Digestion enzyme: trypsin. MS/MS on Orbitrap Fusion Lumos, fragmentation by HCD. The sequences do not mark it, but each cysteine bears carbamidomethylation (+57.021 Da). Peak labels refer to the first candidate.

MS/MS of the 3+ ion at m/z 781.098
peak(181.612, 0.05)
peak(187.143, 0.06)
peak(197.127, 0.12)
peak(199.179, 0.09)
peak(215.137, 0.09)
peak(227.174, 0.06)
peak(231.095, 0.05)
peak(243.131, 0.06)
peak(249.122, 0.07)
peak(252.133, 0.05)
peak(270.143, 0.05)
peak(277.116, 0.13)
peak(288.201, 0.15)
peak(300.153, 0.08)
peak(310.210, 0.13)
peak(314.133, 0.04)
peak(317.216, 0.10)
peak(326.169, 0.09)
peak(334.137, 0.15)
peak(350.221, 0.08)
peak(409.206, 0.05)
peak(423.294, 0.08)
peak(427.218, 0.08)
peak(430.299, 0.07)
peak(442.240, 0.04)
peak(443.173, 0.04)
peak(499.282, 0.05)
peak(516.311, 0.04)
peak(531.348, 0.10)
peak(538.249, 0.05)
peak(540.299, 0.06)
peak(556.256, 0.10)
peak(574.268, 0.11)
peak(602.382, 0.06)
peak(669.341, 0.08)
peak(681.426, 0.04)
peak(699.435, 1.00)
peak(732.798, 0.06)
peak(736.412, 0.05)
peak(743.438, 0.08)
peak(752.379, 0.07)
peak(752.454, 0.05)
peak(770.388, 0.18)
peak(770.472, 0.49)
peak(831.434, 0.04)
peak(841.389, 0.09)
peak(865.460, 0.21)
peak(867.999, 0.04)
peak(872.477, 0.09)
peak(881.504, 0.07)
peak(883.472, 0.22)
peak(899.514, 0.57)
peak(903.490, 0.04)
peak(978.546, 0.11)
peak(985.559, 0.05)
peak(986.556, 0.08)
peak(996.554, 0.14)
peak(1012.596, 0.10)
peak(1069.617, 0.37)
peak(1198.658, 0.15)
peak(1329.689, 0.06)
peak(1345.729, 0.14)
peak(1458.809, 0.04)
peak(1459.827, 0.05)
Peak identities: 317.216 [y_3], 430.299 [y_4], 531.348 [y_5], 602.382 [y_6], 699.435 [y_7], 350.221 [y_7++], 770.472 [y_8], 899.514 [y_9], 1012.596 [y_10], 1069.617 [y_11], 1198.658 [y_12], 1345.729 [y_13], 1458.809 [y_14], 215.137 [b_2], 574.268 [b_5], 770.388 [b_7], 883.472 [b_8], 996.554 [b_9], 1329.689 [b_12], 681.426 [y_7-H2O], 752.454 [y_8-H2O], 881.504 [y_9-H2O], 197.127 [b_2-H2O], 326.169 [b_3-H2O], 427.218 [b_4-H2O], 556.256 [b_5-H2O], 752.379 [b_7-H2O], 865.460 [b_8-H2O], 978.546 [b_9-H2O], 187.143 [a_2], 199.179 [int(II-CO)], 227.174 [int(II)], 231.095 [int(TE)], 243.131 [int(IE)], 249.122 [int(FE-CO)], 252.133 [int(PAT-H2O)], 270.143 [int(PAT)], 277.116 [int(FE)], 300.153 [int(EGI)], 310.210 [int(PVI)], 334.137 [int(FEG)], 423.294 [int(PVII)]
Proposed peptides:
1) LTETEPVIIFEGIEAPATLGLK (0.99)
Modified residues: none
Molecular formula: C108H177N23O34
Theoretical neutral mass: 2340.2828 Da
Intensity explained: 82%
Bond coverage: 15 of 21
Order taken from the database: L1-T2, E3-E5, P6-V7, G20-K22